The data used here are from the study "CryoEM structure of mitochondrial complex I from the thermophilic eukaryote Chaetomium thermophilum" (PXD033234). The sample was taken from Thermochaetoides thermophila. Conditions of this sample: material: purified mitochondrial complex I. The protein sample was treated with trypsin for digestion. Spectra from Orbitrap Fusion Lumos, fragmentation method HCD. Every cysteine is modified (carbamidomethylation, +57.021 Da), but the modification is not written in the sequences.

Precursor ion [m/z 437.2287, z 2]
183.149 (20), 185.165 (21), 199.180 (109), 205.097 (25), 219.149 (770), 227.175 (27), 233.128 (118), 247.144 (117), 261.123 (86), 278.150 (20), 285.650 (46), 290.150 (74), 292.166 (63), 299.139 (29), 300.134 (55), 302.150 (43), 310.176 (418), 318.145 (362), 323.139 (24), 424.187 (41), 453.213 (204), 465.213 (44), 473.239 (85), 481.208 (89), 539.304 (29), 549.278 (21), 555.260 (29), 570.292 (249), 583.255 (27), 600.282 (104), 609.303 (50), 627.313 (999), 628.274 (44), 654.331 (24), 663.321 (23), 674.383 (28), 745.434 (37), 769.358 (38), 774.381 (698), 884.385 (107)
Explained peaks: 310.18 -> y2 +YK; 473.24 -> y3 +Y; 570.29 -> y4 +P; 285.65 -> y4(2+); 627.31 -> y5 +G; 774.38 -> y6 +F; 247.14 -> b2 +VF; 292.17 -> y2-H2O; 219.15 -> a2; 205.10 -> internal FG; 233.13 -> internal PY-CO; 261.12 -> internal PY; 302.15 -> internal FGP; 318.15 -> internal GPY; 424.19 -> internal PYY; 465.21 -> internal FGPY; 481.21 -> internal GPYY
Putative IDs: {"VFGPYYK": 0.99}
Calculated mass: 872.4432 Da; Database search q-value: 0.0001; Order not fixed by the main ion series: Y6-K7